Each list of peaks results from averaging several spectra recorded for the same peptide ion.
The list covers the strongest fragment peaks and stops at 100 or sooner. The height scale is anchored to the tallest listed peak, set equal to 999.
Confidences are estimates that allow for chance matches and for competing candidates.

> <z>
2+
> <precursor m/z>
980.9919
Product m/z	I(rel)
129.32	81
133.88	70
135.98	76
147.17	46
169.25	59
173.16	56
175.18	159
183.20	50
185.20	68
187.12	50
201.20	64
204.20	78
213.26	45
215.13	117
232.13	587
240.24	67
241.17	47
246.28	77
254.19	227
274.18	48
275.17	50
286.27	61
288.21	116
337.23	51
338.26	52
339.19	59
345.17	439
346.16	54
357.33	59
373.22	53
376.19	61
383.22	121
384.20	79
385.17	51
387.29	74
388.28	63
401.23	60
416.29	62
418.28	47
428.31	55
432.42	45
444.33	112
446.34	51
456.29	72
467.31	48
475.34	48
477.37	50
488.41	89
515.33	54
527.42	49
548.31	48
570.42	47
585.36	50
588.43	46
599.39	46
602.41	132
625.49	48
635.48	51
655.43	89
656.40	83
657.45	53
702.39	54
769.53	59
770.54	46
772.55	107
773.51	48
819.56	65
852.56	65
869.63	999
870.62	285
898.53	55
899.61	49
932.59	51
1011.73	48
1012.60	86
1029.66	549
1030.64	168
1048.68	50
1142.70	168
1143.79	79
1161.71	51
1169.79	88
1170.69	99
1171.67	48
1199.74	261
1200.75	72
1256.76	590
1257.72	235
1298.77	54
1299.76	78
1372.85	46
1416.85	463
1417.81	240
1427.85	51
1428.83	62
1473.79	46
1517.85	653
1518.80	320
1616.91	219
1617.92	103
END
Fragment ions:
y8	869.63
y14	1517.85
y12	1256.76
b2	232.13
y9	1029.66
y13	1416.85
b3	345.17
y14 iso1	1518.80
y8 iso1	870.62
y11	1199.74
y13 iso1	1417.81
y12 iso1	1257.72
y15	1616.91
y9 iso1	1030.64
y10	1142.70
y1	175.18
y5	602.41
b2-NH3	215.13
y2	288.21
b4	444.33
y7	772.55
y15 iso1	1617.92
y4	488.41
y9-NH3	1012.60
y10 iso1	1143.79
a2	204.20
y3	387.29
y11 iso1	1200.75
b8	819.56
y8-NH3	852.56
a4	416.29
y9++	515.33
b9	932.59
y5-NH3	585.36
b5-H2O	527.42
y7 iso1	773.51
b14	1473.79
ID: AC[+57.0215]IVTC[+57.0215]GGLC[+57.0215]PGLNTVIR, probability 0.99
Theoretical neutral mass: 1959.9693 Da
Intensity explained: 67%

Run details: Taxon: Zea mays. Fragmentation was carried out by HCD. Fragment masses are of low resolution, good to about 0.5 m/z.